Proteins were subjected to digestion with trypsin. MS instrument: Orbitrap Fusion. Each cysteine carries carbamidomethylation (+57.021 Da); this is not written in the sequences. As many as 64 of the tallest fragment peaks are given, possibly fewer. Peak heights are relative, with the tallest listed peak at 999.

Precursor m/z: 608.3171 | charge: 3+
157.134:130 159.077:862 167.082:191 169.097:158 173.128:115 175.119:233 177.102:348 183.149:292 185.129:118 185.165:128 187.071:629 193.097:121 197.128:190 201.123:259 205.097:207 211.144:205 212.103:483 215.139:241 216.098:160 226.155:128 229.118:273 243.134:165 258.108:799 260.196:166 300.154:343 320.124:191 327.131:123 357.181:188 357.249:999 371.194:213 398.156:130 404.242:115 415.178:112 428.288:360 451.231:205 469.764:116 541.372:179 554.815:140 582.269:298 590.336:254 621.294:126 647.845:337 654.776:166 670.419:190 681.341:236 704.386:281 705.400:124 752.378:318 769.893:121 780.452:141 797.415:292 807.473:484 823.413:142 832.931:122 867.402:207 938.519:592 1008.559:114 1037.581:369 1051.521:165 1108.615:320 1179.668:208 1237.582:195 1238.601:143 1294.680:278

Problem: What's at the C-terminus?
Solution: Lysine, i.e. K.

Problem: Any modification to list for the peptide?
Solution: No.

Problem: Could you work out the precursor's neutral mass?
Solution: 1821.929 Da [(m/z − 1.00728) × 3].

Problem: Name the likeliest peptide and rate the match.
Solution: ASAGELDAAVMHELAPLK (high)

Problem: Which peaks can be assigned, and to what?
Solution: 157.134: LA-CO internal, 159.077: b2, 169.097: AP internal, 183.149: PL-CO internal, 185.129: LA internal, 187.071: GE internal, 201.123: LD-CO internal, 211.144: PL internal, 212.103: b3-H2O, 215.139: EL-CO internal, 216.098: SAG internal, 229.118: LD internal, 243.134: EL internal, 258.108: AGE internal, 260.196: y2, 300.154: GEL internal, 357.249: y3, 371.194: AGEL internal, 404.242: y7^2, 428.288: y4, 451.231: HELA internal, 469.764: y8^2, 541.372: y5, 554.815: y10^2, 590.336: y11^2, 647.845: y12^2, 670.419: y6, 704.386: y13^2, 797.415: y15^2, 807.473: y7, 832.931: y16^2, 938.519: y8, 1037.581: y9, 1108.615: y10, 1179.668: y11, 1294.680: y12

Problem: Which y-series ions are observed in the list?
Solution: y2, y3, y4, y5, y6, y7, y8, y9, y10, y11, y12, y13, y15 and y16.

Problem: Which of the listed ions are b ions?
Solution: b2.

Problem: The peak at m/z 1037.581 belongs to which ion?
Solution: m/z 1037.581 is identified as y9, representing the last 9 residues (VMHELAPLK), charge 1+.